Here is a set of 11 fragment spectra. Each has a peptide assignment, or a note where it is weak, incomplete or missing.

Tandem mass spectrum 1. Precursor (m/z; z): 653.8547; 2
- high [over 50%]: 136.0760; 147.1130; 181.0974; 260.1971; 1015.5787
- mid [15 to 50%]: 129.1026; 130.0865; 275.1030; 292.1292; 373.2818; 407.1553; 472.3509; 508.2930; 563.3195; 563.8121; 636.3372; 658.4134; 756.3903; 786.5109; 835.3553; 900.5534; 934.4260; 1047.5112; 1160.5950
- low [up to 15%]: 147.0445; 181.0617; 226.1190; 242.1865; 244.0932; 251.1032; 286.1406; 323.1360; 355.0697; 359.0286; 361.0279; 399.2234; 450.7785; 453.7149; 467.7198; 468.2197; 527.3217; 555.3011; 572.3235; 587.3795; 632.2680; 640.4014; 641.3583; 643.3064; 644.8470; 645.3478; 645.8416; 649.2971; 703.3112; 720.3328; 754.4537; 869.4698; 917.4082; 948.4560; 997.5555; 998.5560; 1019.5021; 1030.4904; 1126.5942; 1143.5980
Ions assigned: y1 = 147.1130, y2 = 260.1971, y3 = 373.2818, y4 = 472.3509, y5 = 587.3795, y6 = 658.4134, y7 = 786.5109, y8 = 900.5534, y8++ = 450.7785, y9 = 1015.5787, y9++ = 508.2930, y10++ = 572.3235, b2 = 292.1292, b3 = 407.1553, b5 = 649.2971, b6 = 720.3328, b7 = 835.3553, b8 = 934.4260, b8++ = 467.7198, b9 = 1047.5112, b10 = 1160.5950, y1-H2O = 129.1026, y1-NH3 = 130.0865, y2-H2O = 242.1865, y6-H2O = 640.4014, y9-NH3 = 998.5560, y10-H2O++ = 563.3195, y10-NH3++ = 563.8121, b2-NH3 = 275.1030, b5-NH3 = 632.2680, b6-NH3 = 703.3112, b8-NH3 = 917.4082, b9-NH3 = 1030.4904, precursor-H2O++ = 644.8470, precursor-NH3++ = 645.3478, internal QD = 244.0932, internal ADV = 286.1406, internal ADVI = 399.2234, Y immonium = 136.0760, b8++ M+1 = 468.2197
Potential peptides:
* YQDNKADVILK (0.99)
Formula: C58H95N15O19 | Bonds covered: 10 of 10 | Measured neutral mass: 1305.695 Da

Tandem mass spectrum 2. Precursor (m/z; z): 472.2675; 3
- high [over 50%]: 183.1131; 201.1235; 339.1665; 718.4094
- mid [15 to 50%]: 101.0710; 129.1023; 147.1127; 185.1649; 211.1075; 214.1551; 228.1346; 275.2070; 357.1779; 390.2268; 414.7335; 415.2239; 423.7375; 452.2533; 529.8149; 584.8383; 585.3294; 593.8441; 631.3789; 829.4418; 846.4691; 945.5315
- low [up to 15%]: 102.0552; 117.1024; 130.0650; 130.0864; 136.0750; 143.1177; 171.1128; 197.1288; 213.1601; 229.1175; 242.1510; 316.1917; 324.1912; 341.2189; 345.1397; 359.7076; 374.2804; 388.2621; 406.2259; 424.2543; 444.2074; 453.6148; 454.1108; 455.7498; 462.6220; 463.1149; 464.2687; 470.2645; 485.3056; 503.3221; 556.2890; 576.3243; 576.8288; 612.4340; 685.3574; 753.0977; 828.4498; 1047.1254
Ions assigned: y1 = 147.1127, y2 = 275.2070, y3 = 374.2804, y4 = 503.3221, y6 = 631.3789, y6++ = 316.1917, y7 = 718.4094, y7++ = 359.7076, y8 = 846.4691, y8++ = 423.7375, y9 = 945.5315, y10++ = 529.8149, y11++ = 593.8441, b2 = 229.1175, b3 = 357.1779, b4 = 470.2645, y1-H2O = 129.1023, y1-NH3 = 130.0864, y4-H2O = 485.3056, y8-H2O = 828.4498, y8-NH3 = 829.4418, y8-H2O++ = 414.7335, y8-NH3++ = 415.2239, y9-H2O++ = 464.2687, y11-H2O++ = 584.8383, y11-NH3++ = 585.3294, b2-H2O = 211.1075, b3-H2O = 339.1665, b4-H2O = 452.2533, a1 = 102.0552, a2 = 201.1235, internal LV-CO = 185.1649, internal LV = 213.1601, internal QL-CO = 214.1551, internal VQ = 228.1346, internal QL = 242.1510, internal VQL = 341.2189, internal SGAE = 345.1397, Q immonium = 101.0710
Potential peptides:
* Q[Deamidated]VQLVQSGAEVKK (0.98)
Formula: C61H107N17O21 | Bonds covered: 10 of 12 | Measured neutral mass: 1413.781 Da

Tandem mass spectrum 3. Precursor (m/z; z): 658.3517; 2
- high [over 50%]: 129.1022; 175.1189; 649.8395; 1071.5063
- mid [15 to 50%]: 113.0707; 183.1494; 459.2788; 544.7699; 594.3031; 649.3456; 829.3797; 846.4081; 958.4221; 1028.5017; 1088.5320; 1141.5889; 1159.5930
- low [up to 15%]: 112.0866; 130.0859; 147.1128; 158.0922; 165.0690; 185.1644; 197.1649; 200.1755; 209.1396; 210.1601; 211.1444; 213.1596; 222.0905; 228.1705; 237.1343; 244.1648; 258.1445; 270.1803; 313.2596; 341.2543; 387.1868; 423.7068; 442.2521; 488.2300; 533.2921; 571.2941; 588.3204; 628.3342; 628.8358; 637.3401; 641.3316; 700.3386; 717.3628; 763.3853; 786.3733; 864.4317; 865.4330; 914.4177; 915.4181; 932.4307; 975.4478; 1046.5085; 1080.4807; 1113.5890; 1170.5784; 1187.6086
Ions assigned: no ion series assigned
Potential peptides: none found
Measured neutral mass: 1314.689 Da

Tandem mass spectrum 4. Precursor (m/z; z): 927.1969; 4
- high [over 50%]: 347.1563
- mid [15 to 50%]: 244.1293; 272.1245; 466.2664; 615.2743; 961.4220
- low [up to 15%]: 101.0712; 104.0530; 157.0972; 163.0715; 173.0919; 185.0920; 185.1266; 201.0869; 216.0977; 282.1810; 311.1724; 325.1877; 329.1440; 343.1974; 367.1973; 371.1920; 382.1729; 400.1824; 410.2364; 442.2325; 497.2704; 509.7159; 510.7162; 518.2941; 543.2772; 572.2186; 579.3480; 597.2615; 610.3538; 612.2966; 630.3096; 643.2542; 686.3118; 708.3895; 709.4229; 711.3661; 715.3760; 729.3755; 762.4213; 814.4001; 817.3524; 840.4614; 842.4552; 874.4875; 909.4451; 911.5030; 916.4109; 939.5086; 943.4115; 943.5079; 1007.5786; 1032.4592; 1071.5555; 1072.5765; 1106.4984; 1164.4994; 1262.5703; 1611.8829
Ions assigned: y2 = 163.0715, y4 = 347.1563, y10 = 961.4220, y11 = 1032.4592, y13 = 1262.5703, b2 = 201.0869, b3 = 272.1245, b4 = 371.1920, b5 = 442.2325, b6 = 543.2772, b7 = 630.3096, b8 = 729.3755, b9 = 842.4552, b10 = 943.5079, y4-H2O = 329.1440, y10-H2O = 943.4115, b7-H2O = 612.2966, b8-H2O = 711.3661, a2 = 173.0919, a3 = 244.1293, a4 = 343.1974, internal PS-CO = 157.0972, internal PS = 185.0920, internal AL = 185.1266, internal QS = 216.0977, internal PAL = 282.1810, internal PSSQ = 400.1824, internal PALSQ = 497.2704, internal PALSQI = 610.3538, internal PSSQSQ = 615.2743, Q immonium = 101.0712, M immonium = 104.0530
Potential peptides:
* AEAVATSVLTQMADQSTEPALSQIVMAPSSQSQPSGS as its M+1 isotope (0.90)
Formula: C153H254N42O60S2 | Bonds covered: 14 of 36 | Protein's organism: Homo sapiens | Measured neutral mass: 3704.758 Da (M+1 peak)

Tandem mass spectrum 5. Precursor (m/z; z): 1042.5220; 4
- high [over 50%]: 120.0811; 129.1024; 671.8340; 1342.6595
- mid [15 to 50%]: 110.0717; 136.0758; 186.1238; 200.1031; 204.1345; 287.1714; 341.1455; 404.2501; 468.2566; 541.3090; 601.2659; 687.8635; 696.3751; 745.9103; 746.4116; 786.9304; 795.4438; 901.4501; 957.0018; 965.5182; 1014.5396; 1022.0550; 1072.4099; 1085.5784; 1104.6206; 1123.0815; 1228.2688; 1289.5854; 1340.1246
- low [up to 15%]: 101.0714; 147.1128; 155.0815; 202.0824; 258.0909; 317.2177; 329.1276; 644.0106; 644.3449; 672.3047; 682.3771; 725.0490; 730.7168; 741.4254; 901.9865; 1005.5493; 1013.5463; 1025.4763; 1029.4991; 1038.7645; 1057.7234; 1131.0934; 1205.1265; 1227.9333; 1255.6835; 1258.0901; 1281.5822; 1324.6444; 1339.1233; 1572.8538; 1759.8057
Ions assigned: y1 = 147.1128, y2 = 204.1345, y3 = 317.2177, y4 = 404.2501, y5 = 541.3090, y7 = 741.4254, y8 = 901.4501, y9 = 1014.5396, y10 = 1085.5784, y12 = 1342.6595, y12++ = 671.8340, y17 = 1759.8057, y24++ = 1289.5854, y25++ = 1339.1233, y34+++ = 1227.9333, b2 = 200.1031, b13++ = 696.3751, b14++ = 745.9103, b15++ = 795.4438, b18++ = 965.5182, b18+++ = 644.0106, b19++ = 1022.0550, b20+++ = 730.7168, b21++ = 1131.0934, y1-H2O = 129.1024, y2-H2O = 186.1238, y12-H2O = 1324.6444, b4-NH3 = 341.1455, b5-H2O = 468.2566, b13-NH3++ = 687.8635, b15-NH3 = 1572.8538, b15-NH3++ = 786.9304, b18-NH3++ = 957.0018, b19-NH3++ = 1013.5463, a1 = 101.0714, internal GGS = 202.0824, internal PC[Carbamidomethyl] = 258.0909, internal TGK = 287.1714, internal PC[Carbamidomethyl]A = 329.1276, internal PDQLM[Oxidation] = 601.2659, internal PDQLM[Oxidation]A = 672.3047, H immonium = 110.0717, F immonium = 120.0811, Y immonium = 136.0758, b18+++ M+1 = 644.3449, b14++ M+1 = 746.4116, y34+++ M+1 = 1228.2688
Potential peptides:
* QATGKPPQYIAVHVVPDQLM[Oxidation]AFGGSSEPC[Carbamidomethyl]ALC[Carbamidomethyl]SLHSIGK (0.99)
Formula: C182H288N50O56S3 | Bonds covered: 20 of 38 | Protein's organism: Homo sapiens | Measured neutral mass: 4166.059 Da

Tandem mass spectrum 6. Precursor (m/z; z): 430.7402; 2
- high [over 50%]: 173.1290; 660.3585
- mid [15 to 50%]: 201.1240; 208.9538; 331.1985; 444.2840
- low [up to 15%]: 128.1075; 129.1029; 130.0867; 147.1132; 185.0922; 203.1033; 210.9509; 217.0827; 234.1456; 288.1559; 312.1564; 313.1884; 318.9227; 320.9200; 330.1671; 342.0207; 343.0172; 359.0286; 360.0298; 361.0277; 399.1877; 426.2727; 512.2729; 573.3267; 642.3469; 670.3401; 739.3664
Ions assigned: y1 = 147.1132, y2 = 234.1456, y3 = 331.1985, y4 = 444.2840, y5 = 573.3267, y6 = 660.3585, b2 = 201.1240, b3 = 288.1559, y1-H2O = 129.1029, y1-NH3 = 130.0867, y3-H2O = 313.1884, y4-H2O = 426.2727, y6-H2O = 642.3469, b4-H2O = 399.1877, b5-H2O = 512.2729, a2 = 173.1290, internal PS = 185.0922, internal SE = 217.0827, internal LSE-H2O = 312.1564, internal LSE = 330.1671
Potential peptides:
* SLSELPSK (0.99)
Formula: C37H65N9O14 | Bonds covered: 6 of 7 | Protein's organism: Homo sapiens | Measured neutral mass: 859.466 Da

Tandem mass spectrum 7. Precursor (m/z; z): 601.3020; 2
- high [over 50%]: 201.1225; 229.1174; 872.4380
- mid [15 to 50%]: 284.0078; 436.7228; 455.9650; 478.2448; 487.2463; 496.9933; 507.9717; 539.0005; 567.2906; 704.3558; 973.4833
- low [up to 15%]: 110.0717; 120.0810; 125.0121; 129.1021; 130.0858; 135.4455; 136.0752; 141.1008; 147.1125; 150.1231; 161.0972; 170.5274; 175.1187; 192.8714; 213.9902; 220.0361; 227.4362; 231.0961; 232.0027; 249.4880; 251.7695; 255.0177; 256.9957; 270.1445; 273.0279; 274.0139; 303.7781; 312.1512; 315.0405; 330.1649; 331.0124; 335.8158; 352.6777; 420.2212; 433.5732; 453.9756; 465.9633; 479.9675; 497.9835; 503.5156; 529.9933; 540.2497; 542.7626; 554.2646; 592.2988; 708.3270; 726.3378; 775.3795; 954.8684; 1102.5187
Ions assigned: y1 = 147.1125, y3 = 420.2212, y4 = 567.2906, y5 = 704.3558, y5++ = 352.6777, y6 = 775.3795, y7 = 872.4380, y7++ = 436.7228, y8 = 973.4833, y8++ = 487.2463, y9 = 1102.5187, b2 = 229.1174, b3 = 330.1649, y1-H2O = 129.1021, y1-NH3 = 130.0858, y8-H2O++ = 478.2448, y9-H2O++ = 542.7626, b3-H2O = 312.1512, a2 = 201.1225, precursor-H2O++ = 592.2988, internal ET = 231.0961, internal TPA = 270.1445, internal PAHFSW = 726.3378, H immonium = 110.0717, F immonium = 120.0810
Potential peptides:
* VETPAHFSWK (0.99)
Formula: C57H80N14O15 | Bonds covered: 8 of 9 | Protein's organism: Homo sapiens | Measured neutral mass: 1200.589 Da

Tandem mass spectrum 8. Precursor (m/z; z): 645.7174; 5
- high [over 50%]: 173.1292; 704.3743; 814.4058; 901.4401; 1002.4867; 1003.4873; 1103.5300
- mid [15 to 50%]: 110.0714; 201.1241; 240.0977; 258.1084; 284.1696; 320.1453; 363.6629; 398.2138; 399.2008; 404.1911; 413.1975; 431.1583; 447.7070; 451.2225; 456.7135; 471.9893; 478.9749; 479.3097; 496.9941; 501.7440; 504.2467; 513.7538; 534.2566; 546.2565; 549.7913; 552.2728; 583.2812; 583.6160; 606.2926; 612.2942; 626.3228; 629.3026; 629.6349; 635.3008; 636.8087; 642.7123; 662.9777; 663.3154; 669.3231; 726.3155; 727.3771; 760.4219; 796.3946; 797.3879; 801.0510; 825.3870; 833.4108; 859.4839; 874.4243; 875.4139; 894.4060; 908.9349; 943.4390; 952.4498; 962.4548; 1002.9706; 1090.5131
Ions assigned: y2 = 284.1696, y3 = 398.2138, y5 = 626.3228, y6 = 727.3771, y7 = 814.4058, y8 = 901.4401, y8++ = 451.2225, y9 = 1002.4867, y9++ = 501.7440, y10 = 1103.5300, y10++ = 552.2728, b5++ = 320.1453, b6 = 726.3155, b6++ = 363.6629, b7 = 825.3870, b7++ = 413.1975, b8++ = 456.7135, b16++ = 874.4243, b16+++ = 583.2812, b17+++ = 612.2942, b24+++ = 833.4108, y7-H2O = 796.3946, y7-NH3 = 797.3879, y7-NH3++ = 399.2008, b7-H2O++ = 404.1911, b8-H2O = 894.4060, b8-H2O++ = 447.7070, b9-H2O++ = 504.2467, b17-H2O++ = 908.9349, b18-H2O++ = 952.4498, b19-H2O++ = 1002.9706, internal SL-CO = 173.1292, internal SL = 201.1241, H immonium = 110.0714, b16+++ M+1 = 583.6160, y9 M+1 = 1003.4873
Potential peptides:
* THREDSVSLN[Deamidated]GNHSVLSSTVTTSSTDLNHK (0.75)
* THREDSVSLNGN[Deamidated]HSVLSSTVTTSSTDLNHK (0.15)
The peaks do not settle the modification site.
Protein's organism: Homo sapiens | Measured neutral mass: 3223.551 Da

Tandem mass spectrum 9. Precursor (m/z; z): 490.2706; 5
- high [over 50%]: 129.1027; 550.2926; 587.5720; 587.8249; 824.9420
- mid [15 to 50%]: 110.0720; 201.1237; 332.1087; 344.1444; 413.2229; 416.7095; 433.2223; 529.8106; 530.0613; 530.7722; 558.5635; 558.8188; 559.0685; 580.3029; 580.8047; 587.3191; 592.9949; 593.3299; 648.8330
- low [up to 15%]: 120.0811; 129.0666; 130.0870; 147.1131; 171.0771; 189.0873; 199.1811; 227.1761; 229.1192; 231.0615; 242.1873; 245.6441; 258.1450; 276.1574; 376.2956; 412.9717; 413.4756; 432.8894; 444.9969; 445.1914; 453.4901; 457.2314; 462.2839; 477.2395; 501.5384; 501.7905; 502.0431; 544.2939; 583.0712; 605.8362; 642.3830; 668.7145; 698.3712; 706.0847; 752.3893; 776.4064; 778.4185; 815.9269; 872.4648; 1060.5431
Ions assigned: y1 = 147.1131, y2 = 276.1574, y7++ = 416.7095, y9 = 1060.5431, y9++ = 530.7722, y10++ = 580.3029, y11++ = 648.8330, y11+++ = 432.8894, y12++ = 698.3712, y14++ = 776.4064, y15++ = 824.9420, y15+++ = 550.2926, y16+++ = 592.9949, y19+++ = 706.0847, b3 = 332.1087, b4 = 445.1914, y1-H2O = 129.1027, y1-NH3 = 130.0870, y2-H2O = 258.1450, y15-H2O++ = 815.9269, a2 = 189.0873, internal DDL = 344.1444, internal DDLI = 457.2314, H immonium = 110.0720, y10++ M+1 = 580.8047, y16+++ M+1 = 593.3299
Potential peptides:
* TDDLILKPGVVHVIDVDRGEEK (0.99)
Formula: C107H179N29O36 | Bonds covered: 12 of 21 | Protein's organism: Homo sapiens | Measured neutral mass: 2446.317 Da

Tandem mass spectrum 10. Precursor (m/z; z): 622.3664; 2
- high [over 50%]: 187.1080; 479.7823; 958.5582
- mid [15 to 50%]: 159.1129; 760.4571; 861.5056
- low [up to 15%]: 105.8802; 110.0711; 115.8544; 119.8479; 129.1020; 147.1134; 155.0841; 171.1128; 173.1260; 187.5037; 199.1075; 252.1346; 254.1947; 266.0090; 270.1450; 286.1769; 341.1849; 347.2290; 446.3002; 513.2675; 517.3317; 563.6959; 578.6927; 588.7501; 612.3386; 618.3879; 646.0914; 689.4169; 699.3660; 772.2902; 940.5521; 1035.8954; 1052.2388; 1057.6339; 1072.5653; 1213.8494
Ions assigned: y1 = 147.1134, y3 = 347.2290, y4 = 446.3002, y5 = 517.3317, y6 = 618.3879, y7 = 689.4169, y8 = 760.4571, y9 = 861.5056, y10 = 958.5582, y10++ = 479.7823, y11 = 1057.6339, b2 = 187.1080, b3 = 286.1769, y1-H2O = 129.1020, y10-H2O = 940.5521, a2 = 159.1129, internal AV = 171.1128, internal PT = 199.1075, internal PTA-H2O = 252.1346, internal PTA = 270.1450, internal PTAA = 341.1849, internal PTAATA = 513.2675
Potential peptides:
* SVVPTAATAVSLK (0.99)
Formula: C55H98N14O18 | Bonds covered: 10 of 12 | Protein's organism: Homo sapiens | Measured neutral mass: 1242.718 Da

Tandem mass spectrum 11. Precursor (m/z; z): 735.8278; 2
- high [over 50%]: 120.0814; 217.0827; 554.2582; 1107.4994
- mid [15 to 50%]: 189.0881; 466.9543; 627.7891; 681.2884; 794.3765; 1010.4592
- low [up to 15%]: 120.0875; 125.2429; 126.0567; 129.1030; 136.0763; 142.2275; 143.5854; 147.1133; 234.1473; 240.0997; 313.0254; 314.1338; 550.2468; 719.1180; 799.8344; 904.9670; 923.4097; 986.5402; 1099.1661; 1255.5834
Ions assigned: y1 = 147.1133, y2 = 234.1473, y5 = 550.2468, y6 = 681.2884, y7 = 794.3765, y8 = 923.4097, y9 = 1010.4592, y10 = 1107.4994, y10++ = 554.2582, y11++ = 627.7891, b2 = 217.0827, y1-H2O = 129.1030, a2 = 189.0881, internal PSE = 314.1338, F immonium = 120.0814
Potential peptides:
* SEFPSELMSNDSK (0.99)
Formula: C61H95N15O25S | Bonds covered: 9 of 12 | Protein's organism: Homo sapiens | Measured neutral mass: 1469.641 Da

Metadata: Source organism: Homo sapiens. Ions fragmented via HCD.